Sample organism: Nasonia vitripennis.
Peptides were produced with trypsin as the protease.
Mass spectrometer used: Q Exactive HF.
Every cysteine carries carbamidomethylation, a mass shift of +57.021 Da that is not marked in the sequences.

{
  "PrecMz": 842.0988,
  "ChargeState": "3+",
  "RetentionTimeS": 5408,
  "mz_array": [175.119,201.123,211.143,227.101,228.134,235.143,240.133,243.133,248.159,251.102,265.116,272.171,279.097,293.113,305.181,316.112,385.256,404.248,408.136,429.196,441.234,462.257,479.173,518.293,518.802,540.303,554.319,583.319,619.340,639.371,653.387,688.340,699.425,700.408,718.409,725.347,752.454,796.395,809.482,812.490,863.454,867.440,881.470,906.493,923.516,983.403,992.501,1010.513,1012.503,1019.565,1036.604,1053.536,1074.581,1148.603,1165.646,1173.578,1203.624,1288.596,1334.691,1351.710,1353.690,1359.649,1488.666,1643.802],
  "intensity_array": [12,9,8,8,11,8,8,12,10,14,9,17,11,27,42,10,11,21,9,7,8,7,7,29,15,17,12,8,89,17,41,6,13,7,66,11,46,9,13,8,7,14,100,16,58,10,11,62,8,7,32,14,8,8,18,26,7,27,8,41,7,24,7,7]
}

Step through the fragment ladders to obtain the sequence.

Given a precursor m/z of 842.0988 and a charge of 3+, the neutral mass equals 2523.275 Da.

y series from the C-terminal end, starting value H2O + H+ (19.018):
y2 248.159: +229.141 = perhaps K + T (order unknown)
y3 305.181: +57.022 = G
y4 404.248: +99.067 = V
y5 518.293: +114.045 = N
y6 619.340: +101.047 = T
y7 718.409: +99.069 = V
y8 881.470: +163.061 = Y
y9 1010.513: +129.043 = E
y10 1173.578: +163.065 = Y
y11 1288.596: +115.018 = D
y12 1359.649: +71.053 = A
Whole peptide (MH+) minus the last y ion: 1164.63 = a gap that this step does not resolve

With a proton (1.007) as the starting point, the b ladder from the N-terminus reads:
b2 211.143: +210.136 = perhaps L/I + P (order unknown)
b? 554.319: +343.176 = a gap that this step does not resolve
b? 653.387: +99.068 = V
b? 752.454: +99.067 = V
b? 809.482: +57.028 = G
b? 923.516: +114.034 = N
b? 1036.604: +113.088 = L/I
b? 1165.646: +129.042 = E
b? 1351.710: +186.064 = perhaps W, or A + D, or E + G (order unknown)
b? 1643.802: +292.092 = perhaps E + Y (order unknown)

These steps get as far as {210.136}{343.176}VVGNLEADYEYVTNVG{229.141}, leaving the gaps open. L is written for L/I.

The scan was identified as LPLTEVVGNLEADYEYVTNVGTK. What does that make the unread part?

The gap of 210.136 is LP, calculated 210.137.
The gap of 343.176 is LTE, calculated 343.174.
The gap of 229.141 is TK, calculated 229.143.
The whole peptide comes to 2523.274 Da, against 2523.275 measured.

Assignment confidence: 0.98
Annotated peaks: y2 248.159; y3 305.181; y4 404.248; y5 518.293; y6 619.340; y7 718.409; y8 881.470; y8(2+) 441.234; y9 1010.513; y10 1173.578; y11 1288.596; y12 1359.649; y13 1488.666; b2 211.143; b5 554.319; b6 653.387; b7 752.454; b8 809.482; b9 923.516; b10 1036.604; b11 1165.646; b13 1351.710; b15 1643.802; y8-H2O 863.454; y9-H2O 992.501; b9-NH3 906.493; b10-NH3 1019.565; b11-NH3 1148.603; b13-NH3 1334.691; internal VT 201.123; internal NL 228.134; internal LE 243.133; internal DY-CO 251.102; internal YE-CO 265.116; internal DY 279.097; internal YE 293.113; internal EAD 316.112; internal DYE 408.136; internal LEAD 429.196; internal EADY 479.173; internal PLTEV 540.303; internal PLTEVV 639.371